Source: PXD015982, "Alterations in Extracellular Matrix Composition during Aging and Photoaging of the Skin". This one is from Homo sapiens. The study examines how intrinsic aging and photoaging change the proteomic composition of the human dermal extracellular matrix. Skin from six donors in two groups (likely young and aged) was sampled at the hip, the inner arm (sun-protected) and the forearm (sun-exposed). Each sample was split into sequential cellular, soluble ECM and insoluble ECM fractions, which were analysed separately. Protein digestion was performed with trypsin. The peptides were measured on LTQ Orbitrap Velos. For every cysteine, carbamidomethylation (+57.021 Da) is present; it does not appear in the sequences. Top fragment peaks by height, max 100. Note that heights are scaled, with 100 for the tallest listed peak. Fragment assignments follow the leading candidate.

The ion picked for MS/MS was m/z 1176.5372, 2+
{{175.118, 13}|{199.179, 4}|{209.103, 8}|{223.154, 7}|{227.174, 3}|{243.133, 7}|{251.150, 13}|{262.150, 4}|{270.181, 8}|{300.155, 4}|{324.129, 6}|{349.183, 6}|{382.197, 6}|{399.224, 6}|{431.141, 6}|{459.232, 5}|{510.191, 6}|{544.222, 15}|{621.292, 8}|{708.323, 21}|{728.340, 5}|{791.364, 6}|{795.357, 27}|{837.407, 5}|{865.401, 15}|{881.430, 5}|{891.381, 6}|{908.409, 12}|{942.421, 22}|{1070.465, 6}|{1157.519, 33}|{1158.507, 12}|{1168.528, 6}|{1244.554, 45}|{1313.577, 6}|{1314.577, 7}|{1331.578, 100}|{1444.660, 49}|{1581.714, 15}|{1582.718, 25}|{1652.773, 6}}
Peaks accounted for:
* 175.118 = y1+
* 209.103 = int. AH
* 223.154 = int. HL-CO
* 243.133 = int. LE
* 251.150 = int. HL
* 262.150 = y2+
* 270.181 = b2+
* 300.155 = int. LEG
* 324.129 = int. DAH
* 349.183 = y3+
* 399.224 = b3+
* 431.141 = int. EGED
* 459.232 = y4-H2O+
* 621.292 = y6+
* 708.323 = y7+
* 791.364 = y15++
* 795.357 = y8+
* 908.409 = b8+
* 942.421 = y9+
* 1070.465 = y10+
* 1157.519 = y11+
* 1244.554 = y12+
* 1313.577 = y13-H2O+
* 1314.577 = y13-H2O+ isotope
* 1331.578 = y13+
* 1444.660 = y14+
* 1581.714 = y15+
* 1582.718 = y15+ isotope
* 1652.773 = y16+
Peptide matches:
1) [+43.0058]-LLEGEDAHLSSSQFSSGSQSSR (85%)
2) anything else (15%)
Intensity explained: 84%
Backbone bonds with an ion: 16 of 21
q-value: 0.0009
Protein match: Keratin, type I cytoskeletal 14 (KRT14, P02533)
Protein's organism: Homo sapiens
Measured neutral mass: 2351.060 Da